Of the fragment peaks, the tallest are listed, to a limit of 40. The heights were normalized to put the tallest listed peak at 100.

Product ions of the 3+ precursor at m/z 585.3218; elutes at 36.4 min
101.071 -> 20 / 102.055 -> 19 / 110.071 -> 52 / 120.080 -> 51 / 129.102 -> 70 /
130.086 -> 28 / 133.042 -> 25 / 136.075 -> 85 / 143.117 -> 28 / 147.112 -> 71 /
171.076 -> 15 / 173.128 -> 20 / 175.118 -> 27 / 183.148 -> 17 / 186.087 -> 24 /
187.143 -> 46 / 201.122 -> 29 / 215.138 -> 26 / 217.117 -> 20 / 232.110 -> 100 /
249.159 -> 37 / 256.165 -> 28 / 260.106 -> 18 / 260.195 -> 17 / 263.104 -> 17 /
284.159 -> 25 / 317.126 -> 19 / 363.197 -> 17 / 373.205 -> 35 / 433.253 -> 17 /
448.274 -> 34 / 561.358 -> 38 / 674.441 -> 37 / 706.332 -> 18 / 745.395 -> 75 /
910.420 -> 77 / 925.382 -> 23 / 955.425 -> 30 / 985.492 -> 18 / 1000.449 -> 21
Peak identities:
- y1-H2O, 129.102
- y1-NH3, 130.086
- immonium Y, 136.075
- y1, 147.112
- a2, 249.159
- y2, 260.195
- b7++, 373.205
- b3, 433.253
- y4, 448.274
- y5, 561.358
- y6, 674.441
- b7, 745.395
Candidate peptides:
1. YIRPTGGM(ox)STIISTLK - strong
Theoretical neutral mass: 1752.9444 Da
Precursor error: -0.5 ppm
Intensity explained: 40%
Cleavages seen: 7 of 15

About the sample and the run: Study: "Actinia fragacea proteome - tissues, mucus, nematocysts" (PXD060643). Organism(s): Actinia fragacea. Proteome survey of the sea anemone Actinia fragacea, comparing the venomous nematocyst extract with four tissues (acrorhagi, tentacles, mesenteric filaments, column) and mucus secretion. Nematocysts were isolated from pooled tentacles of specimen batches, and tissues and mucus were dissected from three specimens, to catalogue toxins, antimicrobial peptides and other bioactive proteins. Cleaved with trypsin. Data were collected on Q Exactive HF.